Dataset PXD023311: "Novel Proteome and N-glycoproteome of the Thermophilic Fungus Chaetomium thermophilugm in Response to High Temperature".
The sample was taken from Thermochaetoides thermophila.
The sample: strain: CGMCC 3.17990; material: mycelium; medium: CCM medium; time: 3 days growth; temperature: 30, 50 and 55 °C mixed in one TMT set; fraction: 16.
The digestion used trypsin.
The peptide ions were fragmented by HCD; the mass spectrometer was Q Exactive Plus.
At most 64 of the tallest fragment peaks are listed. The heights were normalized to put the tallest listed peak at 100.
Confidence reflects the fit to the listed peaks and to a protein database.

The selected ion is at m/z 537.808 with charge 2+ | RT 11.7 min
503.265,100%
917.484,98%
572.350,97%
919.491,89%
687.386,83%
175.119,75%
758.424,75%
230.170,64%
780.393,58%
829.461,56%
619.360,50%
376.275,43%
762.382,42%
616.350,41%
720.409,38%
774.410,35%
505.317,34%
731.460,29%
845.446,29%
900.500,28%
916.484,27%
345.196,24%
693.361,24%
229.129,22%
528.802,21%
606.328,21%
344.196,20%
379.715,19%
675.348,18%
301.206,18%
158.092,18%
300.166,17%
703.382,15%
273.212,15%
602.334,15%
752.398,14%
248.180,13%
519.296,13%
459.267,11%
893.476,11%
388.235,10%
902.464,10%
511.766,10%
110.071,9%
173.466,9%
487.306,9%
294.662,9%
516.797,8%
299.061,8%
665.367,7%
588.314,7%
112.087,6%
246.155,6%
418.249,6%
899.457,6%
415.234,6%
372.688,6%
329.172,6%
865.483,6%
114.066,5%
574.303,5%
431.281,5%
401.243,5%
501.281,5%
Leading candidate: [TMT6plex]-ASDIAAAAR
Estimated probability: 99%
Runners-up: none close
PTMs: a TMT 6/10/11-plex tag on the N-terminus
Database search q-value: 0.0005
Protein: Homoaconitase, mitochondrial (CTHT_0069590, G0SHD0)
Species: Chaetomium thermophilum
Measured neutral mass: 1073.601 Da
Fragment ions: 112.09 is Imm-R-NH3 | 158.09 is y1-NH3 | 175.12 is y1 | 229.13 is y2-NH3 | 230.17 is tag ion | 246.16 is y2 | 273.21 is a1 | 300.17 is y3-NH3 | 301.21 is b1 | 344.20 is y7^2 | 388.24 is b2 | 459.27 is y5 | 503.27 is b3 | 528.80 is prec-H2O^2 | 572.35 is y6 | 616.35 is b4 | 687.39 is b5 | 758.42 is b6 | 774.41 is y8 | 829.46 is b7 | 900.50 is b8
Likely interfering peptide: [TMT6plex]-STTSSSLTNEK[TMT6plex]/3 at m/z 538.30, with 376.28 is y1 | 418.25 is b2 | 505.32 is y2 | 519.30 is b3 | 606.33 is b4 | 619.36 is y3 | 693.36 is b5 | 720.41 is y4 | 780.39 is b6 | 893.48 is b7